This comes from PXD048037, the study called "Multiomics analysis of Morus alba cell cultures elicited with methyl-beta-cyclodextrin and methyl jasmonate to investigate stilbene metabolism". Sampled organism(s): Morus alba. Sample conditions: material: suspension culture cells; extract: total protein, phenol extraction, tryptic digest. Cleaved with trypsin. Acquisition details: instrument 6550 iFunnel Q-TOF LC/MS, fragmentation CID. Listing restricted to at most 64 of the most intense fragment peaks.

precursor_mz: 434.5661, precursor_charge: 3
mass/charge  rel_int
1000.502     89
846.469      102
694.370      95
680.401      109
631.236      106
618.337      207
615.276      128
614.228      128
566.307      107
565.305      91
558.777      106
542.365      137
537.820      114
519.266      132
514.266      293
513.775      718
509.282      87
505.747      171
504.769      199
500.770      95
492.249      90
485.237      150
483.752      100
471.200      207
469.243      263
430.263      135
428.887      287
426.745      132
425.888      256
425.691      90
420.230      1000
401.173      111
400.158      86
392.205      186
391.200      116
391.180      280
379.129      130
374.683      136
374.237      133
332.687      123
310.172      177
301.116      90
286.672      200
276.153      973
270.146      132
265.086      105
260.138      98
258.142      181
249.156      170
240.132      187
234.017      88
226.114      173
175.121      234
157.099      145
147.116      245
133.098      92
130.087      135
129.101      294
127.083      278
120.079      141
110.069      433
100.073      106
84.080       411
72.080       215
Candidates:
- HFDLK(carb)VKDEK (moderate)
- (carb)-HFDLKVKDEK (very low)
The peaks do not settle the modification site.
Fragment matches (first sequence): 72.08 V immonium, 84.08 K-NH3 immonium, 110.07 H immonium, 120.08 F immonium, 129.10 y1-H2O, 130.09 y1-NH3, 258.14 y2-H2O, 260.14 y4²⁺, 276.15 y2, 391.18 y3, 392.21 b6²⁺, 400.16 b3, 428.89 precursor-NH3³⁺, 500.77 y8-NH3²⁺, 504.77 b8-H2O²⁺, 509.28 y8²⁺, 513.78 b8²⁺, 519.27 y4, 618.34 y5